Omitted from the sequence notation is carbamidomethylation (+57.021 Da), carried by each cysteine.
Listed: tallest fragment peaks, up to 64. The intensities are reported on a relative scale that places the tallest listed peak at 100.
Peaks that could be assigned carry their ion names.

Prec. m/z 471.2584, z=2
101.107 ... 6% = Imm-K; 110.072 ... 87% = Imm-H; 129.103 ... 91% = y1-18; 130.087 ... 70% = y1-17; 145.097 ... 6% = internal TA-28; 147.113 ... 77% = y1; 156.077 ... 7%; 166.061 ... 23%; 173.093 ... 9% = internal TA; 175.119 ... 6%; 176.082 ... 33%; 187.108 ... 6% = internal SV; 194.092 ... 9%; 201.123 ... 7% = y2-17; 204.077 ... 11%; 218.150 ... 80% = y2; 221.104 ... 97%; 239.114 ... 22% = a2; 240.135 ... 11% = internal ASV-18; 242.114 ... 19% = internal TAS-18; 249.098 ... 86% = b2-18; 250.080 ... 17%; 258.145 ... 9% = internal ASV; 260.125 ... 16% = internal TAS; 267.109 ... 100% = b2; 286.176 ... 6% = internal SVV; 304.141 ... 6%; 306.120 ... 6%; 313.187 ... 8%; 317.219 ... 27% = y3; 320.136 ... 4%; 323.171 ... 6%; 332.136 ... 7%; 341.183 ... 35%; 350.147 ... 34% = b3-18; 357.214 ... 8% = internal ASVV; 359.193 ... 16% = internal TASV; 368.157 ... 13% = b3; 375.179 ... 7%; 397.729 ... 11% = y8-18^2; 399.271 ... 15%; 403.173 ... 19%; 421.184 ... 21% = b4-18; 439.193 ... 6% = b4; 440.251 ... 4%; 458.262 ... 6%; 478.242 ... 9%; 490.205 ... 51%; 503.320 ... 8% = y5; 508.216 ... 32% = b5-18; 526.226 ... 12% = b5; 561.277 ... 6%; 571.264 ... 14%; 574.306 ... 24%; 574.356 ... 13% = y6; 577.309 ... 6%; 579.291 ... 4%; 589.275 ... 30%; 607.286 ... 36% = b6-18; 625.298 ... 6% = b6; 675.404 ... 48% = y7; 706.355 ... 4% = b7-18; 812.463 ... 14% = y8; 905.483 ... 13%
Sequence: EHTASVVAK
Confidence: 99%
Alternatives: none
PTMs: none | Formula: C40H68N12O14 | Theoretical neutral mass: 940.4978 Da | Error: +4.7 ppm | Matched intensity: 68% | Backbone bonds with an ion: 8 of 8

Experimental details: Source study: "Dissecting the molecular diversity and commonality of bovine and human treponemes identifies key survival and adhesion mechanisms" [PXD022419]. Sample conditions: material: cell pellet. The digest was prepared with trypsin. Analysis was carried out on Q Exactive.